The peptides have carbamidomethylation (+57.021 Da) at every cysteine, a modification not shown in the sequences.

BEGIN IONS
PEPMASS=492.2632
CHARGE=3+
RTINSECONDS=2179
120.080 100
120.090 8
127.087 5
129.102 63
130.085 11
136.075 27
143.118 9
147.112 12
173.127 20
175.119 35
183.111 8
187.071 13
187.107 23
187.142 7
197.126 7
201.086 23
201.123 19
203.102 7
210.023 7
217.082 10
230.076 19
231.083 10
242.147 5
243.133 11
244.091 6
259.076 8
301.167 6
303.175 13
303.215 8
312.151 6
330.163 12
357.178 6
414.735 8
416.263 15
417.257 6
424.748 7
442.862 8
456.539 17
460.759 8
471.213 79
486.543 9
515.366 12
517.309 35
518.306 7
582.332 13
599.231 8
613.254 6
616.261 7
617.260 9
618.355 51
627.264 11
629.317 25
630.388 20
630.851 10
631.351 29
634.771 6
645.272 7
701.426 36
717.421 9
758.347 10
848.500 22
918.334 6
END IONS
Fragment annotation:
* 175.12 = y_1 +R
* 303.18 = y_2 +Q
* 416.26 = y_3 +L
* 517.31 = y_4 +T
* 618.36 = y_5 +T
* 717.42 = y_6 +V
* 201.12 = b_2 +IS
* 330.16 = b_3 +E
* 629.32 = b_6 +LEG
* 758.35 = b_7 +E
* 301.17 = y_5-NH3^2
* 414.74 = y_7-H2O^2
* 183.11 = b_2-H2O
* 312.15 = b_3-H2O
* 173.13 = a_2
Top hit: ISELEGEVTTLQR (0.99)
Modified residues: none
Chemical formula: C62H107N17O24
Theoretical neutral mass: 1473.7675 Da
Cleavages seen: 9 of 12
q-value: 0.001
Source protein: cGMP-dependent protein kinase egl-4 (egl-4, O76360)
Position in protein: 97-109
Stretches of unproven order: I1-S2, L4-G6

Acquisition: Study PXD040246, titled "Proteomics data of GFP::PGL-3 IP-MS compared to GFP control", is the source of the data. The sample is from Caenorhabditis elegans. Sample conditions: material: embryos; treatment: heat stress (26 °C); extract: GFP-Trap immunoprecipitation. enzyme=trypsin. The peptide ions were fragmented by HCD; the mass spectrometer was Orbitrap Exploris 480.